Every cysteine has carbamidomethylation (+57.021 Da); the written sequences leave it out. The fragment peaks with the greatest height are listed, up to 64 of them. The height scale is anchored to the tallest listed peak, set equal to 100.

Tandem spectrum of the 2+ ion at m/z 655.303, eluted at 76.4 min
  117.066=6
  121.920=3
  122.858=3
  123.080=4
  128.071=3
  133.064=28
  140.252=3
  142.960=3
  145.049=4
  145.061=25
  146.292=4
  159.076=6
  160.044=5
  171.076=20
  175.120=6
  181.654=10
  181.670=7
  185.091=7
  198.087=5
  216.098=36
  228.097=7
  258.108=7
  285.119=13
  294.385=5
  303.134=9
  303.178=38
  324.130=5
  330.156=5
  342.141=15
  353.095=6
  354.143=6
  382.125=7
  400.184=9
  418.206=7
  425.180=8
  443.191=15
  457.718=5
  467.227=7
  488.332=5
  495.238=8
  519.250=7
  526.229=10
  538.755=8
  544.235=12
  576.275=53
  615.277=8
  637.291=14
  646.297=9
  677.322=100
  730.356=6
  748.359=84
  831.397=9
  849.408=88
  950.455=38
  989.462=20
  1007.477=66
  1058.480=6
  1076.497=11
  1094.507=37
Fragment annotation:
- a2, 117.066
- b2, 145.061
- int(AS), 159.076
- y1, 175.120
- b3-H2O, 198.087
- b3, 216.098
- b4-H2O, 285.119
- b4, 303.134
- y3, 303.178
- y7-H2O^2, 330.156
- b5-H2O, 342.141
- y4, 418.206
- b6-H2O, 443.191
- y11-H2O^2, 495.238
- y5, 519.250
- y12-H2O^2, 538.755
- b7-H2O, 544.235
- y6, 576.275
- b8-H2O, 615.277
- precursor-H2O^2, 646.297
- y7, 677.322
- y8-H2O, 730.356
- y8, 748.359
- y9-H2O, 831.397
- y9, 849.408
- y10, 950.455
- y11-H2O, 989.462
- y11, 1007.477
- y12-H2O, 1076.497
- y12, 1094.507
Peptide call: SGASGTTATGTDAGR (confident, 99%)
Chemical formula: C49H84N18O24
Theoretical neutral mass: 1308.5906 Da
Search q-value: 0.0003
Taxon: Mycobacterium tuberculosis
Precursor neutral mass: 1308.591 Da

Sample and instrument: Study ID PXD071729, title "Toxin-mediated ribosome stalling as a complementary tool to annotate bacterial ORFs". Sample source (organism): Mycobacterium tuberculosis H37Rv. The digesting enzyme was trypsin. The instrument was Orbitrap Eclipse.